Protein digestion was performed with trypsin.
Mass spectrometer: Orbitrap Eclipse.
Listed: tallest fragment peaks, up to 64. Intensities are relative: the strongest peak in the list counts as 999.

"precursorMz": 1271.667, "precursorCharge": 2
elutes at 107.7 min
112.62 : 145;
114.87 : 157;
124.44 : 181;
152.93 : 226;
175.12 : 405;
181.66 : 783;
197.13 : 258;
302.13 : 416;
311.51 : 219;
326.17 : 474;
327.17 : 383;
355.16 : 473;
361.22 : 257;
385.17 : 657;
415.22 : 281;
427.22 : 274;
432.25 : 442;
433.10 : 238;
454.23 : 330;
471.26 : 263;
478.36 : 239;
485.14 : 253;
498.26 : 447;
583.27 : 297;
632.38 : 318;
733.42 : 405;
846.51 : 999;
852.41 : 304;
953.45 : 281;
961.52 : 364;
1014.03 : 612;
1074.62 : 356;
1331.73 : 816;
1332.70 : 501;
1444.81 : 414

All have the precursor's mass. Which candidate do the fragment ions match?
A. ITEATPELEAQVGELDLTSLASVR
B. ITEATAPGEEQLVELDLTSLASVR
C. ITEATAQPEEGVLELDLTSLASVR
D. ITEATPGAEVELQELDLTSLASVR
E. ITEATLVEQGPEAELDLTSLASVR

Choice D (ITEATPGAEVELQELDLTSLASVR). Ion types: b and y; matched: 10 for A, 10 for B, 10 for C, 12 for D and 10 for E.

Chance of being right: 0.99
Matched peaks:
y1	175.12
b2-H2O	197.13
int. TEA	302.13
b3-H2O	326.17
int. ATPG	327.17
int. PGAE	355.16
y3	361.22
b4	415.22
y4	432.25
int. PGAEV	454.23
b5-H2O	498.26
int. PGAEVE	583.27
y6	632.38
y7	733.42
y8	846.51
b9-H2O	852.41
y9	961.52
y19++	1014.03
y10	1074.62
y12	1331.73
y13	1444.81